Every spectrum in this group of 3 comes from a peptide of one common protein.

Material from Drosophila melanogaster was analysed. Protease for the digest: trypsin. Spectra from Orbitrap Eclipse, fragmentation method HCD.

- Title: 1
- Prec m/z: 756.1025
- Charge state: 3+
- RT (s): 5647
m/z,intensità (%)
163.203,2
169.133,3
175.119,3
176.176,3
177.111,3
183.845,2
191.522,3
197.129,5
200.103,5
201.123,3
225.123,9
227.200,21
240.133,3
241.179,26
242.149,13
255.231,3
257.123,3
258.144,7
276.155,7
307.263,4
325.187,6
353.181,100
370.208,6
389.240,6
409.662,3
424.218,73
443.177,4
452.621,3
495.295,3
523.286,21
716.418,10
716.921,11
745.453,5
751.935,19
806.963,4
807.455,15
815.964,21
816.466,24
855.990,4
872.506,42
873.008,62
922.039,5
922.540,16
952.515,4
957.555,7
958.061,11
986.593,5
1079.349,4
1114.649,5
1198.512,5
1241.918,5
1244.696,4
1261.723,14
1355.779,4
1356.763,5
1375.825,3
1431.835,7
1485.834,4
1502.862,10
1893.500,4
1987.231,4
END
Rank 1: [-17.0265]-QIQAVIQAGIFQQLRTVLEK, near certain, 99%
What each peak is: {"197.129": "a2", "200.103": "internal-QA", "201.123": "internal-TV", "225.123": "b2", "242.149": "internal-IQ", "257.123": "internal-QQ", "258.144": "y2-H2O", "276.155": "y2", "325.187": "a3", "353.181": "b3", "370.208": "internal-QQL", "389.240": "y3", "424.218": "b4", "495.295": "a5", "523.286": "b5", "716.418": "y12(2+)", "716.921": "y12(2+) 13C", "745.453": "y6", "751.935": "y13(2+)", "806.963": "y14-H2O(2+)", "807.455": "y14-NH3(2+)", "815.964": "y14(2+)", "816.466": "y14(2+) 13C", "872.506": "y15(2+)", "873.008": "y15(2+) 13C", "922.039": "y16(2+)", "957.555": "y17(2+)", "958.061": "y17(2+) 13C", "986.593": "y8", "1114.649": "y9", "1244.696": "y10-NH3", "1261.723": "y10", "1431.835": "y12", "1485.834": "y13-NH3", "1502.862": "y13"}

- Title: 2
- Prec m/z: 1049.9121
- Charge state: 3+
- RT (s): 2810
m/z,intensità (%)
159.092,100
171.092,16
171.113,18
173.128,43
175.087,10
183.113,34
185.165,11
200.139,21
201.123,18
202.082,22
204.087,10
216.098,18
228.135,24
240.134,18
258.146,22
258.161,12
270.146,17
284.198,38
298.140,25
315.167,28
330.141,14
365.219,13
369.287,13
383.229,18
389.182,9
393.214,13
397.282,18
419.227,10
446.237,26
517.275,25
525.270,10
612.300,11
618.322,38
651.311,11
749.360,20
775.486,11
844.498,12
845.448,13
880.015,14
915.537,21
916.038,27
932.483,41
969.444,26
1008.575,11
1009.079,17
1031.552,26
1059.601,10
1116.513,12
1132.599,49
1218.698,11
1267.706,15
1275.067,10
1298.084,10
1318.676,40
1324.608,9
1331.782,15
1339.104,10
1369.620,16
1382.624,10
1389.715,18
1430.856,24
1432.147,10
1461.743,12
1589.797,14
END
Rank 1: LGLLLQHNKSNIVKEAAWTVSNITAGNQK, near certain, 99%
What each peak is: {"159.092": "imm. W", "171.113": "b2", "173.128": "internal-TV-CO", "183.113": "internal-TV-H2O", "200.139": "internal-NI-CO", "201.123": "internal-TV", "202.082": "internal-SN", "228.135": "internal-NI", "258.146": "y2-NH3", "284.198": "b3", "315.167": "internal-SNI", "369.287": "a4", "397.282": "b4", "446.237": "y4", "517.275": "y5", "618.322": "y6", "775.486": "b7", "844.498": "b15(2+)", "845.448": "y8", "880.015": "b16(2+)", "915.537": "b17(2+)", "916.038": "b17(2+) 13C", "932.483": "y9", "1008.575": "b18(2+)", "1009.079": "b18(2+) 13C", "1031.552": "y10", "1132.599": "y11", "1218.698": "b11", "1318.676": "y12", "1331.782": "b12", "1389.715": "y13", "1430.856": "b13", "1589.797": "y15"}

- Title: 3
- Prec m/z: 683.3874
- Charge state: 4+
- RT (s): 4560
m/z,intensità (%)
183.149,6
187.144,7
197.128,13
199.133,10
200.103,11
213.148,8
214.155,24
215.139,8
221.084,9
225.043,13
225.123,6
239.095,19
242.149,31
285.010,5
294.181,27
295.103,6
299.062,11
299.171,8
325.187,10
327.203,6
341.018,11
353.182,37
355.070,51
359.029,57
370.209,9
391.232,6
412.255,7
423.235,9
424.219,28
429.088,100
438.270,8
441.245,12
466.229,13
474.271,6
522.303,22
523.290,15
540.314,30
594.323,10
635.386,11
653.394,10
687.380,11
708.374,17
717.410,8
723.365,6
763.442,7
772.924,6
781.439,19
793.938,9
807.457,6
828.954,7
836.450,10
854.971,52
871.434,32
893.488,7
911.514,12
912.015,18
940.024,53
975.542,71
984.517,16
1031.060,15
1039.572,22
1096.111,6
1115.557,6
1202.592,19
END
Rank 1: QIQAVIQAGIFQQLRTVLEKGDFK, near certain, 99%
What each peak is: {"200.103": "internal-QA", "214.155": "a2", "225.123": "b2-NH3", "242.149": "b2", "294.181": "y2", "299.171": "internal-QAV", "353.182": "b3-NH3", "370.209": "b3", "412.255": "internal-IQAV", "423.235": "b4-H2O", "424.219": "b4-NH3", "441.245": "b4", "466.229": "y4", "522.303": "b5-H2O", "523.290": "b5-NH3", "540.314": "b5", "594.323": "y5", "635.386": "b6-H2O", "653.394": "b6", "717.410": "y12(2+)", "723.365": "y6", "763.442": "b7-H2O", "772.924": "y13-NH3(2+)", "781.439": "y13(2+)", "836.450": "y7", "854.971": "y14(2+)", "911.514": "y15(2+)", "912.015": "y15(2+) 13C", "940.024": "y16(2+)", "975.542": "y17(2+)", "1031.060": "y18-NH3(2+)", "1039.572": "y18(2+)", "1096.111": "y19(2+)"}

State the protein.
Importin subunit alpha (Pen, P52295).

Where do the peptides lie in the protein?
LGLLLQHNKSNIVKEAAWTVSNITAGNQK (329-357), QIQAVIQAGIFQQLRTVLEK (358-377), QIQAVIQAGIFQQLRTVLEKGDFK (358-381).

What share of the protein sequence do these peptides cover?
They cover 10% of the protein, 53 of its 522 residues.